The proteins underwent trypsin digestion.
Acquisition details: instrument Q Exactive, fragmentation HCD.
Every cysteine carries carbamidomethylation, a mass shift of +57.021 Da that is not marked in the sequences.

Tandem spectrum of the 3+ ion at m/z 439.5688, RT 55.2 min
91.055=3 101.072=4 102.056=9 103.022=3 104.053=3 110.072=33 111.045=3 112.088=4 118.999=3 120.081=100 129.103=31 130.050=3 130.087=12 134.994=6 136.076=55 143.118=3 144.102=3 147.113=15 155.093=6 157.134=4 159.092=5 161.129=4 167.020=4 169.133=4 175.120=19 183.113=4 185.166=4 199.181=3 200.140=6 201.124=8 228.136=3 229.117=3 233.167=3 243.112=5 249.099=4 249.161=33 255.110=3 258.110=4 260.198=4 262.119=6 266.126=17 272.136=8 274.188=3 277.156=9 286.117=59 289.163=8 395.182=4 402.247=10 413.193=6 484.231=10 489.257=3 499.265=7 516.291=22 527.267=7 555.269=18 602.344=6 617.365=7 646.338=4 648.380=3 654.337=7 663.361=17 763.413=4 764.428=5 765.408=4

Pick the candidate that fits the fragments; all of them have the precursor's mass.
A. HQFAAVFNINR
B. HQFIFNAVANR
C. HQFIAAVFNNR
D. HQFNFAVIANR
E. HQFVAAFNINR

A
The number of matched b and y ions is 10 for A, 4 for B, 4 for C, 4 for D and 8 for E.

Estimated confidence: near certain, 99%
Peak assignments: 101.072 is imm Q; 110.072 is imm H; 112.088 is imm R-17; 120.081 is imm F; 175.120 is y1; 200.140 is internal-NI-28; 228.136 is internal-NI; 249.099 is b2-17; 262.119 is internal-FN; 266.126 is b2; 272.136 is y2-17; 289.163 is y2; 395.182 is b3-18; 402.247 is y3; 413.193 is b3; 484.231 is b4; 499.265 is y4-17; 516.291 is y4; 555.269 is b5; 646.338 is y5-17; 654.337 is b6; 663.361 is y5